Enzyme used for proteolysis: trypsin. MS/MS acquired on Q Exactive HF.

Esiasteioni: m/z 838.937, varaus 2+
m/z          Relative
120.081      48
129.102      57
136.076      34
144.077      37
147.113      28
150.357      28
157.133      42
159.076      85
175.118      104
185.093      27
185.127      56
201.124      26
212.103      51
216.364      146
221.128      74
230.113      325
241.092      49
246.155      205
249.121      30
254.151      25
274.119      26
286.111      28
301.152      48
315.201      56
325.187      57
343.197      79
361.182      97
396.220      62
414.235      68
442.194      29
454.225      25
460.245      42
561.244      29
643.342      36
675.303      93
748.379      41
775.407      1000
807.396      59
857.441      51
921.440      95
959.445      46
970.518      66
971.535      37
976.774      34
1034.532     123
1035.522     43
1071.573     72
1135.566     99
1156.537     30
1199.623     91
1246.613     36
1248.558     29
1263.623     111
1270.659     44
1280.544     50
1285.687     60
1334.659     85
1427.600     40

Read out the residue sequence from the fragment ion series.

With a charge of 2+, the precursor at m/z 838.937 amounts to 1675.859 Da as a neutral molecule.

y ions in order from the C-terminus, measured from water plus a proton (19.018):
y1 175.118: +156.100 = R
y2 246.155: +71.037 = A
y3 361.182: +115.027 = D
y4 460.245: +99.063 = V
y 807.396: +347.151 = an unread stretch
y 921.440: +114.044 = N
y 1034.532: +113.092 = L/I
y 1135.566: +101.034 = T
y 1263.623: +128.057 = Q
y 1334.659: +71.036 = A
Taking the last y ion from MH+ leaves 342.21 = an unread stretch

Beginning at a proton (1.007), read the b ions from the N-terminus:
b2 159.076: +158.069 = tentatively A + S, or G + T, order unknown
b3 230.113: +71.037 = A
b4 343.197: +113.084 = L/I
b5 414.235: +71.038 = A
b7 643.342: +229.107 = tentatively Q + T, order unknown
b 971.535: +328.193 = an unread stretch

Joining the ladders at b 971.535 and y 807.396: 101.06 = T
Joining the ladders at b 971.535 and y 460.245: 246.09 = tentatively M(+15.99) + V, order unknown

Partial sequence: [158.069]ALAQTLNT[246.09]VDAR. Any L could be I.

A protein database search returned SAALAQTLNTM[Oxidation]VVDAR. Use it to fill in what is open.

158.069 = SA (calculated 158.069)
246.09 = M[Oxidation]V (calculated 246.104)
Whole peptide: calculated 1675.856 Da, measured 1675.859.

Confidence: 99%
Peaks accounted for: y1 at 175.118, y2 at 246.155, y3 at 361.182, y4 at 460.245, y7 at 807.396, y8 at 921.440, y9 at 1034.532, y10 at 1135.566, y11 at 1263.623, y12 at 1334.659, b2 at 159.076, b3 at 230.113, b4 at 343.197, b5 at 414.235, b7 at 643.342, b10 at 971.535, y8-CH4SO at 857.441, y10-CH4SO at 1071.573, y11-NH3 at 1246.613, b3-H2O at 212.103, b4-H2O at 325.187, b5-H2O at 396.220, b12-H2O at 1199.623, a4 at 315.201, int(AL-CO) at 157.133, int(AL) at 185.127, int(AQT) at 301.152